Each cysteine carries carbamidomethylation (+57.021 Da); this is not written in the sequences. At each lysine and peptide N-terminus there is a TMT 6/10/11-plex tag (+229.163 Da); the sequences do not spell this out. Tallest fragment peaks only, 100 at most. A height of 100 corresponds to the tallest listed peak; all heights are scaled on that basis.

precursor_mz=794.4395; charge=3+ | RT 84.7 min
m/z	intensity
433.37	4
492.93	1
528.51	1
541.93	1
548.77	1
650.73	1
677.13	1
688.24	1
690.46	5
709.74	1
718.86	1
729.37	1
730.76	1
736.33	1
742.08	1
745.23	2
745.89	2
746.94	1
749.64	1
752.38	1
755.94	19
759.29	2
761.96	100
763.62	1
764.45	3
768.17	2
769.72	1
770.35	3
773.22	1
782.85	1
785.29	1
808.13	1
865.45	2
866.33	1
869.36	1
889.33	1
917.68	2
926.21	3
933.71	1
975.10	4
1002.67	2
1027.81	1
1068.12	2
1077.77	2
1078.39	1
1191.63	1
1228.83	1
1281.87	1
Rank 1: GTQKS(+79.97)IIIHTSEDGK (70%); or GT(+79.97)QKSIIIHTSEDGK (25%)
These differ only in where the modification sits.
Measured neutral mass: 2380.297 Da
Annotation for the first candidate:
433.37: y2
690.46: b8^2
759.29: b9^2
761.96: parent-H3PO4^3
764.45: y5
926.21: b13-H3PO4^2
975.10: b13^2
1002.67: y7

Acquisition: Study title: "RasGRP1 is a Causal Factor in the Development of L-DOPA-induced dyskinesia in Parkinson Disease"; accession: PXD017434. Sample species: Mus musculus. The study asks how striatal RasGRP1 contributes to L-DOPA-induced dyskinesia in a 6-hydroxydopamine lesioned mouse model of Parkinson disease. Striatum from wild type and RasGRP1 knockout mice treated with L-DOPA was analysed by TMT-labelled phosphoproteomics, with both genotypes multiplexed in each plex. Conditions of this sample: material: striatum; treatment: L-DOPA; extract: phosphopeptide enrichment (Fe-NTA). The proteins were cleaved with trypsin. MS instrument: Orbitrap Fusion | fragmentation: CID. Low-resolution MS/MS; allow 0.5 m/z on fragment masses.